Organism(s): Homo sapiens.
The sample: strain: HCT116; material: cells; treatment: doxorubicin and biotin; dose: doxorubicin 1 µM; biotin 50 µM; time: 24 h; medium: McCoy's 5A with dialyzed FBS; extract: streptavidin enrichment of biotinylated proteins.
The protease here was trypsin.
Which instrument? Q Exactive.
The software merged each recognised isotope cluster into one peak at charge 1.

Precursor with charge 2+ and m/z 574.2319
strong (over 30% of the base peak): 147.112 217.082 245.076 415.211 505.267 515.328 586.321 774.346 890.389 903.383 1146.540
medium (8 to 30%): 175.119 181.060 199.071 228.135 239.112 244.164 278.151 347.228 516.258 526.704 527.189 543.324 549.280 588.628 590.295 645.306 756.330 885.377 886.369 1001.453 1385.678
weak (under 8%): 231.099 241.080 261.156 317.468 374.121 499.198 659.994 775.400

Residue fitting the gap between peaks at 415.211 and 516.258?
The difference is 101.047, which corresponds to threonine (T), residue mass 101.048.

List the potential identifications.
{"DEEEETHMK": "99%"}

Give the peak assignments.
a2 217.082, y7 903.383, b2 245.076, y6 774.346, y1 147.112, y3 415.211, y5 645.306, y4 516.258, y7-H2O 885.377, y2 278.151, y6-H2O 756.330, y7-NH3 886.369, internal TH 239.112, internal ETHM 499.198, b3 374.121

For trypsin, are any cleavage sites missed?
No.

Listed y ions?
y1, y2, y3, y4, y5, y6 and y7.

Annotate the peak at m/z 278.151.
At m/z 278.151 the ion is y2, which denotes the last 2 residues (MK), charge 1+.

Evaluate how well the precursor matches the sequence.
m/z calculated: 574.2322. Resulting error: -0.6 ppm.